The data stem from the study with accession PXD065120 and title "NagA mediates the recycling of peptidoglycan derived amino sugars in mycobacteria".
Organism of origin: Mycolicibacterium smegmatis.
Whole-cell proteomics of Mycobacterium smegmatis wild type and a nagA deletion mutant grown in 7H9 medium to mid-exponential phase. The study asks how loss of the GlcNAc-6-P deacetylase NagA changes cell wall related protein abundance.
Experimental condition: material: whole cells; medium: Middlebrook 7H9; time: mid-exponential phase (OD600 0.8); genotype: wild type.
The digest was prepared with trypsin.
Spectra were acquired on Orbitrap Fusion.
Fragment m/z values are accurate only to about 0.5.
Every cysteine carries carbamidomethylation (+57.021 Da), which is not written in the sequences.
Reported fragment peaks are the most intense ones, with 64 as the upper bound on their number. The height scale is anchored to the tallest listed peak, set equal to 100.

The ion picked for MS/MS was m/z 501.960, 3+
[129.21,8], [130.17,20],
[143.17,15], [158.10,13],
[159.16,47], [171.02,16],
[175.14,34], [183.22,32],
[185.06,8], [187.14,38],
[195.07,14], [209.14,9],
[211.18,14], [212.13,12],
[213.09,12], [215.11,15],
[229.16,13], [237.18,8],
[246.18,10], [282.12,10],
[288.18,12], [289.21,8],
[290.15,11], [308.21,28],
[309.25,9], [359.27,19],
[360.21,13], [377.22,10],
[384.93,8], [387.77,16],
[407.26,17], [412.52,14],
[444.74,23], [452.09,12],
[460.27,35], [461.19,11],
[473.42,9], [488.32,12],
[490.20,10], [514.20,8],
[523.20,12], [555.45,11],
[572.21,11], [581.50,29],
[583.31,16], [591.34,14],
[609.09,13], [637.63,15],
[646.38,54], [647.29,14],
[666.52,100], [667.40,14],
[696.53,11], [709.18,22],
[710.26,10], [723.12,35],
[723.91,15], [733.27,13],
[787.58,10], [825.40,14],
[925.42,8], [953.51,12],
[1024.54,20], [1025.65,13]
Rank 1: LGVPLAQELSAHLR, 0.90
Elemental formula: C67H114N20O19 | Calculated monoisotopic mass: 1502.8569 Da | Share of listed intensity explained: 19% | Cleavages seen: 8 of 13 | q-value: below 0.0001 | From protein: Arginine deiminase (arcA, I7GE59) | Protein positions: 98-111 | Protein's organism: Mycolicibacterium smegmatis | Order not fixed by the main ion series: L1-G2, V3-L5, E8-L9, S10-A11
Peak identities:
mz,ion
175.14,y1
288.18,y2
213.09,y3 2+
583.31,y5
825.40,y7
953.51,y8
1024.54,y9
171.02,b2
158.10,y1-NH3
407.26,y3-H2O
143.17,a2
609.09,b12 2+ or y11-H2O 2+
1025.65,y9 isotope